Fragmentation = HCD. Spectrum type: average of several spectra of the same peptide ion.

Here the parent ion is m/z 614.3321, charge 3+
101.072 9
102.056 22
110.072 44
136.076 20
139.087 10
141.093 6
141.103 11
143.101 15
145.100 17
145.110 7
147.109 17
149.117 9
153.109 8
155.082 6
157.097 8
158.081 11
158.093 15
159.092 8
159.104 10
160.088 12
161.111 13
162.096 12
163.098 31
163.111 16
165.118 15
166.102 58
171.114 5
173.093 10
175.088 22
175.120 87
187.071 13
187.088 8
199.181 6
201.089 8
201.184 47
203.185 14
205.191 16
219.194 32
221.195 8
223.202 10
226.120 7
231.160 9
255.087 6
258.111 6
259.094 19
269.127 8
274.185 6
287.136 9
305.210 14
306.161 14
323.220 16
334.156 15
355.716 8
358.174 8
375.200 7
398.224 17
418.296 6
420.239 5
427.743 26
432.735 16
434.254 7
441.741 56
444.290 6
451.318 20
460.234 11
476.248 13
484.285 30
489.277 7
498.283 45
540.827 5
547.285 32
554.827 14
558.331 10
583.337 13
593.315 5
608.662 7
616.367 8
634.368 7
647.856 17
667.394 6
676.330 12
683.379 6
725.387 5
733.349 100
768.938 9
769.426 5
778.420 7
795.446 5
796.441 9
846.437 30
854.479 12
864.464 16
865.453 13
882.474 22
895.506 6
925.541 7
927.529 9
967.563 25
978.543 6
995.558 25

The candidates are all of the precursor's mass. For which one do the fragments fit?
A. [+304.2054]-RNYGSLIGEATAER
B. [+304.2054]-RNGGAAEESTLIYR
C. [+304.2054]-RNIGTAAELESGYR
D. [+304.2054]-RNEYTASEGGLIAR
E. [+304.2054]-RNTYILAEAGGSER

Which one? A, [+304.2054]-RNYGSLIGEATAER. Match counts for b and y ions: 19 for A, 2 for B, 2 for C, 2 for D and 4 for E.

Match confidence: 99%
Fragment assignments: {"102.056": "imm. E", "136.076": "imm. Y", "145.100": "int(AT-CO)", "155.082": "int(AT-H2O)", "158.093": "y1-NH3", "171.114": "int(IG)", "173.093": "int(AT)", "175.120": "y1", "187.071": "int(GE)", "201.089": "int(EA)", "231.160": "b1++", "258.111": "int(GEA)", "287.136": "y2-NH3", "305.210": "intact tag", "358.174": "y3-NH3", "375.200": "y3", "398.224": "b4++", "432.735": "b5-H2O++", "441.741": "b5++", "476.248": "y4", "489.277": "b6-H2O++", "498.283": "b6++", "547.285": "y5", "554.827": "b7++", "558.331": "b2-NH3", "583.337": "b8++", "608.662": "prec-NH3+++", "647.856": "b9++", "676.330": "y6", "683.379": "b10++", "725.387": "b11-NH3++", "733.349": "y7", "769.426": "b12++", "778.420": "b4-NH3", "795.446": "b4", "846.437": "y8", "854.479": "a5", "864.464": "b5-H2O", "865.453": "b5-NH3", "882.474": "b5", "967.563": "a6", "978.543": "b6-NH3", "995.558": "b6"}